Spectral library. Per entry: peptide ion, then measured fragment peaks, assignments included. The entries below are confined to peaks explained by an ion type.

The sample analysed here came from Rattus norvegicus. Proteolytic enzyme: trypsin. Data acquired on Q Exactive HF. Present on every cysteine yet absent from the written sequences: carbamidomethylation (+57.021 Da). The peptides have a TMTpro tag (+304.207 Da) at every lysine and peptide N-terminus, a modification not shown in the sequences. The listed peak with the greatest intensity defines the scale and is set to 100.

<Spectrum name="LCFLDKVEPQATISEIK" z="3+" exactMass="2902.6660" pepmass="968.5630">
<mz>226.119 305.214 390.304 418.298 451.320 564.404 578.329 661.421 693.448 725.398 780.479 838.482 893.563 953.509 994.611 1065.648 1272.747 1290.760 1385.810 1401.791 1419.803 1456.885 1484.881 1585.928 1613.922 1710.974 1811.038 1839.033 1910.071 1951.174 1993.108 2011.119 2106.190 2124.202 2211.236 2322.264 2340.277 2486.384 2903.675</mz>
<I>4 11 4 15 30 19 7 4 9 8 40 9 14 27 17 13 4 45 24 3 9 7 35 10 99 5 6 21 16 14 11 14 6 6 4 6 7 6 100</I>
<assignment>"int. PQ" "cleaved tag" "a1" "b1" "y1" "y2" "b2" "int. LDK" "y3" "b3" "y4" "b4" "y5" "b5" "y6" "y7" "y9-H2O" "y9" "b6" "y10-H2O" "y10" "a7" "b7" "a8" "b8" "b9" "a10" "b10" "b11" "y12" "b12-H2O" "b12" "b13-H2O" "b13" "b14" "b15-H2O" "b15" "y16" "p"</assignment>
</Spectrum>
Confidence in the match: 0.99